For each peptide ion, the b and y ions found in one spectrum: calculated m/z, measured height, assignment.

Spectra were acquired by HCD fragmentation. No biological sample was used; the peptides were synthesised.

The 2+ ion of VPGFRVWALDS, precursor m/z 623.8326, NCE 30
- 106.050(13.00) (y1)
- 197.128(15.00) (b2)
- 221.077(64.99) (y2)
- 254.150(2.00) (b3)
- 334.161(11.00) (y3)
- 405.198(5.00) (y4)
- 421.737(4.00) (b7++)
- 457.256(21.00) (b8++)
- 513.798(7.00) (b9++)
- 557.319(10.00) (b5)
- 571.311(31.01) (b10++)
- 574.298(100.00) (y10++)
- 591.277(4.00) (y5)
- 656.388(5.00) (b6)
- 842.467(17.00) (b7)
- 846.447(4.00) (y7)
- 913.504(43.99) (b8)
- 993.515(5.00) (y8)
- 1026.588(32.01) (b9)
- 1050.537(43.99) (y9)
- 1141.615(8.00) (b10)
- 1147.589(32.01) (y10)

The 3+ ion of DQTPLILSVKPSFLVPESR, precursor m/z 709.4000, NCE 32
- 175.119(4.00) (y1)
- 244.093(100.00) (b2)
- 244.627(7.00) (y4++)
- 262.151(23.00) (y2)
- 345.140(30.00) (b3)
- 488.246(54.98) (y4)
- 516.280(9.00) (y9++)
- 555.277(2.00) (b5)
- 580.327(14.00) (y10++)
- 587.315(14.00) (y5)
- 629.861(2.00) (y11++)
- 668.361(2.00) (b6)
- 673.377(12.00) (y12++)
- 700.399(11.00) (y6)
- 729.919(27.00) (y13++)
- 786.461(23.00) (y14++)
- 843.003(11.00) (y15++)
- 847.467(6.00) (y7)
- 891.530(83.01) (y16++)
- 934.499(9.00) (y8)
- 942.054(25.00) (y17++)
- 1031.552(97.02) (y9)
- 1159.647(23.00) (y10)
- 1258.715(7.00) (y11)
- 1345.747(15.00) (y12)
- 1458.832(8.00) (y13)
- 1571.916(1.00) (y14)

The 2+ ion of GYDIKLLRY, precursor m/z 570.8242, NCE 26
- 182.081(3.00) (y1)
- 221.092(20.00) (b2)
- 336.119(100.00) (b3)
- 338.182(15.00) (y2)
- 346.726(10.00) (y5++)
- 403.268(56.01) (y6++)
- 449.203(18.99) (b4)
- 451.266(28.00) (y3)
- 460.782(68.02) (y7++)
- 480.287(58.01) (b8++)
- 542.313(16.00) (y8++)
- 564.350(81.98) (y4)
- 577.298(3.00) (b5)
- 690.382(10.00) (b6)
- 692.445(89.99) (y5)
- 803.466(5.00) (b7)
- 805.529(24.00) (y6)
- 920.556(27.00) (y7)

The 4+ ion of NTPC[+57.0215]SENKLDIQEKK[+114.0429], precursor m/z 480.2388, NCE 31
- 216.098(54.98) (b2)
- 261.156(23.00) (y1)
- 389.251(14.00) (y2)
- 518.293(18.01) (y3)
- 553.267(3.00) (b14+++)
- 558.325(7.00) (y8++)
- 568.286(100.00) (y13+++)
- 636.798(5.00) (b11++)
- 646.352(20.00) (y4)
- 679.867(4.00) (y10++)
- 723.383(34.01) (y11++)
- 759.436(17.00) (y5)
- 803.399(37.99) (y12++)
- 874.463(29.00) (y6)
- 987.547(11.00) (y7)

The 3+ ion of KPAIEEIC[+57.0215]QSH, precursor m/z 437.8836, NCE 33
- 156.077(56.98) (y1)
- 226.155(13.00) (b2)
- 243.109(62.99) (y2)
- 266.103(21.00) (y4++)
- 270.163(1.00) (b5++)
- 297.192(17.00) (b3)
- 322.645(8.00) (y5++)
- 334.684(2.00) (b6++)
- 371.167(20.00) (y3)
- 410.276(47.00) (b4)
- 531.198(100.00) (y4)
- 539.319(39.99) (b5)
- 644.282(15.00) (y5)
- 668.361(95.02) (b6)
- 773.325(3.00) (y6)
- 781.445(10.00) (b7)

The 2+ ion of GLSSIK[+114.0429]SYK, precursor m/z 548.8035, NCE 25
- 147.113(20.00) (y1)
- 171.113(27.00) (b2)
- 258.145(13.00) (b3)
- 310.176(5.00) (y2)
- 345.177(3.00) (b4)
- 376.719(3.00) (y5++)
- 397.208(18.01) (y3)
- 458.261(3.00) (b5)
- 463.751(54.00) (y7++)
- 520.293(20.00) (y8++)
- 639.346(37.99) (y4)
- 700.399(8.00) (b6)
- 752.430(20.00) (y5)
- 839.462(37.99) (y6)
- 926.494(100.00) (y7)
- 950.494(8.00) (b8)

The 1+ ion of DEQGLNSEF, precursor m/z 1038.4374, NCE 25
- 245.077(16.00) (b2)
- 295.129(7.00) (y2)
- 373.135(35.01) (b3)
- 382.161(6.00) (y3)
- 430.157(100.00) (b4)
- 496.204(25.00) (y4)
- 543.241(100.00) (b5)
- 609.288(14.00) (y5)
- 657.284(50.00) (b6)
- 666.309(15.00) (y6)
- 744.316(70.02) (b7)
- 794.368(34.01) (y7)
- 873.358(29.00) (b8)

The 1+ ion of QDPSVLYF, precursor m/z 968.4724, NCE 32
- 244.093(100.00) (b2)
- 329.150(15.00) (y2)
- 341.146(9.00) (b3)
- 428.178(13.00) (b4)
- 442.234(3.00) (y3)
- 527.246(13.00) (b5)
- 640.330(15.00) (b6)
- 725.387(20.00) (y6)
- 803.393(5.00) (b7)

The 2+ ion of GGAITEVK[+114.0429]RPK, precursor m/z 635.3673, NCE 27
- 186.087(17.00) (b3)
- 244.166(16.00) (y2)
- 299.171(15.00) (b4)
- 371.240(2.00) (y5++)
- 400.219(9.00) (b5)
- 400.267(18.01) (y3)
- 435.761(4.00) (y6++)
- 486.285(43.99) (y7++)
- 513.788(3.00) (b9++)
- 529.262(8.00) (b6)
- 542.827(33.01) (y8++)
- 562.315(1.00) (b10++)
- 578.346(31.01) (y9++)
- 606.857(14.00) (y10++)
- 628.330(8.00) (b7)
- 642.405(33.01) (y4)
- 741.473(33.01) (y5)
- 870.516(43.99) (y6)
- 971.563(100.00) (y7)
- 1026.569(18.01) (b9)
- 1084.647(6.00) (y8)

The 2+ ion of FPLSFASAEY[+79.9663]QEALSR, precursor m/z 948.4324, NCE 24
- 175.119(12.00) (y1)
- 245.128(10.00) (b2)
- 262.151(15.00) (y2)
- 358.213(16.00) (b3)
- 375.235(14.00) (y3)
- 445.245(31.01) (b4)
- 446.272(15.00) (y4)
- 592.313(18.01) (b5)
- 663.350(56.01) (b6)
- 750.382(33.01) (b7)
- 874.898(64.01) (y15++)
- 946.403(15.00) (y7)
- 1075.446(36.01) (y8)
- 1146.483(56.01) (y9)
- 1233.515(100.00) (y10)
- 1304.552(81.98) (y11)
- 1451.620(30.00) (y12)
- 1538.652(50.00) (y13)